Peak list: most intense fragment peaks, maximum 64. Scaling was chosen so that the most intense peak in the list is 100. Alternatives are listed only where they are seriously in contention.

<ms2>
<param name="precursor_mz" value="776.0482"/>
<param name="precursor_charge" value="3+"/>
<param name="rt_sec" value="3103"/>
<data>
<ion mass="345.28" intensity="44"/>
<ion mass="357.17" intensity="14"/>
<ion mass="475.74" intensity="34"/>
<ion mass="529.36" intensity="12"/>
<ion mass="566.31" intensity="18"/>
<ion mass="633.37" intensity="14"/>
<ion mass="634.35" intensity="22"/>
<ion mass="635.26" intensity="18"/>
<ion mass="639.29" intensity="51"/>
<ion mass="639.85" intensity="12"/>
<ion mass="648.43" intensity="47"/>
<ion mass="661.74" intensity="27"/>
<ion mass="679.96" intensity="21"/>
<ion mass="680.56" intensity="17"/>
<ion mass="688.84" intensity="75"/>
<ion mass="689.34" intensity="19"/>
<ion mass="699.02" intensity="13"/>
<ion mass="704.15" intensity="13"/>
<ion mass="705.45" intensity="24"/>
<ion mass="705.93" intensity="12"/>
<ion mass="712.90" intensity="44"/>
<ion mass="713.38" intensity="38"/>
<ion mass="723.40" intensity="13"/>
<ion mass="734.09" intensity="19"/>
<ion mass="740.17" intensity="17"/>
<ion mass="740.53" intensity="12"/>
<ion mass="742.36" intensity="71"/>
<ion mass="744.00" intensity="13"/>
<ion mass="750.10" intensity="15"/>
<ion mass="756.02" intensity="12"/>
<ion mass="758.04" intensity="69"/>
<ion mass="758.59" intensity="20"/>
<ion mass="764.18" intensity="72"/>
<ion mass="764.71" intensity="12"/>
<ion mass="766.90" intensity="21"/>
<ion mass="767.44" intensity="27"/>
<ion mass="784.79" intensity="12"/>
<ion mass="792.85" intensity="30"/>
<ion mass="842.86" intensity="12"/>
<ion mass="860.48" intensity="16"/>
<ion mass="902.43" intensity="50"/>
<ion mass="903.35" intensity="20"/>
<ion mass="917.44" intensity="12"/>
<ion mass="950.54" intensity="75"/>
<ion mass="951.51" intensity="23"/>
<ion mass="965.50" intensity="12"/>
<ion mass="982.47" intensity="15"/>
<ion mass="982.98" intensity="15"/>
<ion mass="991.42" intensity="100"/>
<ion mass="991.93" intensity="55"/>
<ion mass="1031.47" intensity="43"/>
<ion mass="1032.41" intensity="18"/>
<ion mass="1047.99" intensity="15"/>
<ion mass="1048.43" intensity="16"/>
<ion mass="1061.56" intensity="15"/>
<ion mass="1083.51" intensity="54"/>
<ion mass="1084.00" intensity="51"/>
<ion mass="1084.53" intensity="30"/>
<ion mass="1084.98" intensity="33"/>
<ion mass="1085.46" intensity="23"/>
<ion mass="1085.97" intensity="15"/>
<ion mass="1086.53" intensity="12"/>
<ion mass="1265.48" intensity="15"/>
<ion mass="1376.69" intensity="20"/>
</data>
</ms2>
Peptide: (+304.21)-SHLAFGSGPHEC(+57.02)PGQDIGR
Estimated confidence: confident
Modifications: a TMTpro tag on the N-terminus and carbamidomethylation on C12
Chemical formula: C93[13C]7H153N29[15N]2O31S
Mass error: -0.7 ppm
From protein: Putative cytochrome P450 (KY5_1426c, A0A291Q4Q3)
Protein positions: 359-377
Taxon: Streptomyces formicae
Order not shown by the fragments: S1-H2, S7-G8, P9-H10, P13-D16, G18-R19
Peak identities: 345.28 y3 | 742.36 y7 | 902.43 y8 | 1031.47 y9 | 1265.48 y11 | 633.37 y11^2 | 705.45 y13^2 | 734.09 y14^2 | 842.86 y16^2 | 529.36 b2 | 357.17 b4^2 | 860.48 b5 | 917.44 b6 | 1061.56 b8 | 648.43 b10^2 | 712.90 b11^2 | 475.74 b11^3 | 792.85 b12^2 | 991.42 b16^2 | 1047.99 b17^2 | 982.47 b16-H2O^2 | 903.35 y8 M+1 | 1032.41 y9 M+1

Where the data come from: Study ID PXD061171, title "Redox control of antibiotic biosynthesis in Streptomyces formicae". Organism(s): Streptomyces formicae. Experimental condition: material: whole-cell biomass; medium: SFM agar; time: 5 days growth. Enzymatic digestion was performed using trypsin. Peptides were fragmented with CID and the spectra were recorded on Orbitrap Eclipse. Fragments were measured at unit resolution, so match them within 0.5 m/z.